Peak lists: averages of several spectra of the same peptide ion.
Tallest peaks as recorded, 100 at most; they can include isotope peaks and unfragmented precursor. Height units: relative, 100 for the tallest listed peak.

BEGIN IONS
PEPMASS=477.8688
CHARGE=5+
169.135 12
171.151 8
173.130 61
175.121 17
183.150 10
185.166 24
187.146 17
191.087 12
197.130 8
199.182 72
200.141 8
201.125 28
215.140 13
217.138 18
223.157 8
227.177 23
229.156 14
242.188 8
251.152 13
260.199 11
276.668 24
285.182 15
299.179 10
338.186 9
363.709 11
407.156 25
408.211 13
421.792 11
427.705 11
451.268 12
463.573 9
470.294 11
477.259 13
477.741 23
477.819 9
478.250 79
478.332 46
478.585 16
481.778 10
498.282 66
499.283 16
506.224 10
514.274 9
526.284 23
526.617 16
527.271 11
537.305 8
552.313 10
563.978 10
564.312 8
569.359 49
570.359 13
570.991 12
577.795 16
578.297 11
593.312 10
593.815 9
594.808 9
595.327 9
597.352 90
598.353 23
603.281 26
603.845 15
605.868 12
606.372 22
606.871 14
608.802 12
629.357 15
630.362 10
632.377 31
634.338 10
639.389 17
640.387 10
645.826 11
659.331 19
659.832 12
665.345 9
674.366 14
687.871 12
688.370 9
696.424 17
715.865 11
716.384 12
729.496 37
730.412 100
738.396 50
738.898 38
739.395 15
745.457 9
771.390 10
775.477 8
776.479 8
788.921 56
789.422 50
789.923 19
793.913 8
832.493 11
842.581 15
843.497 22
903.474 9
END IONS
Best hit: ARGVNVVLTTGRPYAGVHNYLK
Confidence: high
Modifications: none
Chemical formula: C107H173N33O29
Theoretical neutral mass: 2384.3077 Da
Explained intensity: 32%
Protein: Sugar phosphatase YidA (yidA, P0A8Y5)
Residues: 34-55
Interpreted peaks:
597.35: b6
498.28: b5
788.92: y14^2
738.40: y13^2
789.42: y14^2 M+1
569.36: a6
738.90: y13^2 M+1
598.35: b6 M+1
526.28: y14^3
789.92: y14^2 M+2
696.42: b7
526.62: y14^3 M+1
499.28: b5 M+1
739.40: y13^2 M+2
674.37: y5
570.36: a6 M+1
687.87: y12^2
260.20: y2
563.98: y15^3
299.18: b6^2
688.37: y12^2 M+1
537.31: y4
242.19: y2-H2O
564.31: y15^3 M+1

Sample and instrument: Origin (species): Escherichia coli. The technique used to fragment the peptides was HCD.